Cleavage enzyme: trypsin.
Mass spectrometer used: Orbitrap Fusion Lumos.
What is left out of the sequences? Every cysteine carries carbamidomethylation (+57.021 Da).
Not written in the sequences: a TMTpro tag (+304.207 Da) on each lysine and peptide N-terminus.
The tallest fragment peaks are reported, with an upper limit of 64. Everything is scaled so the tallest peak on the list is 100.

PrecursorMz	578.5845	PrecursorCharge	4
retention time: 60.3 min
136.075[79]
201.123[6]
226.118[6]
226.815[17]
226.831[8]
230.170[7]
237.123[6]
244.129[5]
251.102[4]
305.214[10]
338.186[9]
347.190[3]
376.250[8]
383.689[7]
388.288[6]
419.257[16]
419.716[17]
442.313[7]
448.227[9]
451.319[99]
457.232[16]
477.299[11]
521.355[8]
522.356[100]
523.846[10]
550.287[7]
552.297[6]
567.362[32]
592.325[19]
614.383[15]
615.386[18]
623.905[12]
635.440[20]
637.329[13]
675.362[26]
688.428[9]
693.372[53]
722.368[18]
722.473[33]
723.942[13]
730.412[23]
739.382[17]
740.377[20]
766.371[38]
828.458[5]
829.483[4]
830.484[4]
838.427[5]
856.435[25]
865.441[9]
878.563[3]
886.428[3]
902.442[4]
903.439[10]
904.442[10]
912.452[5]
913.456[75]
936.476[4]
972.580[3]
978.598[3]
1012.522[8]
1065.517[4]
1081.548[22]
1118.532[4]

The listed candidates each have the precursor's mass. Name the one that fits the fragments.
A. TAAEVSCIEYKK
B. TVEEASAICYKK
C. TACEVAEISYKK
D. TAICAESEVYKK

C.

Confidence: near certain, 99%
Fragment ions: 136.075 = immonium Y, 305.214 = intact tag, 442.313 = y2++, 451.319 = y1, 477.299 = b2, 523.846 = y3++, 567.362 = y4++, 615.386 = y5-NH3++, 623.905 = y5++, 637.329 = b3, 688.428 = y6++, 723.942 = y7++, 766.371 = b4, 829.483 = y9-NH3++, 865.441 = b5, 936.476 = b6, 1065.517 = b7